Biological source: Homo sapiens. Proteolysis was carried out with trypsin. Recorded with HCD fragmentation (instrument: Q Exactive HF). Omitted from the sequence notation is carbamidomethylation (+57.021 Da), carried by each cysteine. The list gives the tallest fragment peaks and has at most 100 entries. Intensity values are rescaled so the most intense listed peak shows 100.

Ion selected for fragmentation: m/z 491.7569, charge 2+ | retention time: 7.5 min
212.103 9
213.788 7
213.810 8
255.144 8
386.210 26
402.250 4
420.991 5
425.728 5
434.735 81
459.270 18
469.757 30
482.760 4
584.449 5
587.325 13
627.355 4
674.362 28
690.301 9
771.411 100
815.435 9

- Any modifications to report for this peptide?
  Yes, list acetylation on K9.

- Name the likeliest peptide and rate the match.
  GGPPSQGGK[+42.0106]R, secure

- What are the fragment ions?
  {"402.250": "y3", "459.270": "y4", "587.325": "y5", "674.362": "y6", "771.411": "y7", "386.210": "y7++", "434.735": "y8++", "212.103": "b3", "425.728": "y8-H2O++", "482.760": "prec-H2O++"}